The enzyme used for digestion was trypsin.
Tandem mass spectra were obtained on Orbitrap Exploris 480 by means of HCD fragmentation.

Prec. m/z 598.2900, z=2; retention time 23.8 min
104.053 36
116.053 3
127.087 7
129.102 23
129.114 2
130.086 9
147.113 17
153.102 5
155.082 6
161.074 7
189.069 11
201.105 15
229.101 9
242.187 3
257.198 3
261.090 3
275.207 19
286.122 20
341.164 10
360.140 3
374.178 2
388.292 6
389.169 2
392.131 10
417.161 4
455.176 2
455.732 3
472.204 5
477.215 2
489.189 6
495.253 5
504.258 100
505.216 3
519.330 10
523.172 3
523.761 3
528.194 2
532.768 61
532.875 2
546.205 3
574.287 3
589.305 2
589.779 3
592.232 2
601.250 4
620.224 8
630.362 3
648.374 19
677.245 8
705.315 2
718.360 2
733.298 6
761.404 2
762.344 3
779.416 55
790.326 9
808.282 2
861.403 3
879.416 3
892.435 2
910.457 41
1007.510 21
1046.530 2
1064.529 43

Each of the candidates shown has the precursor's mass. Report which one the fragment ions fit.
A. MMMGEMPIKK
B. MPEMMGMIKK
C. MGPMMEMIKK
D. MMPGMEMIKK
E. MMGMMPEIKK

Chosen: C (MGPMMEMIKK). A count of matched b and y ions gives 6 for A, 11 for B, 17 for C, 12 for D and 6 for E.

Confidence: 99%
Fragment annotation:
- 104.053: imm. M
- 127.087: int(GP-CO)
- 129.102: y1-H2O
- 130.086: y1-NH3
- 147.113: y1
- 155.082: int(GP)
- 161.074: a2
- 189.069: b2
- 201.105: int(PM-CO)
- 229.101: int(PM)
- 242.187: int(IK)
- 257.198: y2-H2O
- 261.090: int(ME)
- 275.207: y2
- 286.122: b3
- 360.140: int(PMM)
- 388.292: y3
- 389.169: a4
- 392.131: int(MME)
- 417.161: b4
- 455.732: y7^2
- 495.253: y8-H2O^2
- 504.258: y8^2
- 505.216: int(MEMI)
- 519.330: y4
- 523.172: int(MMEM)
- 523.761: y9-H2O^2
- 532.768: y9^2
- 589.779: prec-NH3^2
- 620.224: int(PMMEM)
- 630.362: y5-H2O
- 648.374: y5
- 677.245: b6
- 761.404: y6-H2O
- 779.416: y6
- 808.282: b7
- 910.457: y7
- 1007.510: y8
- 1064.529: y9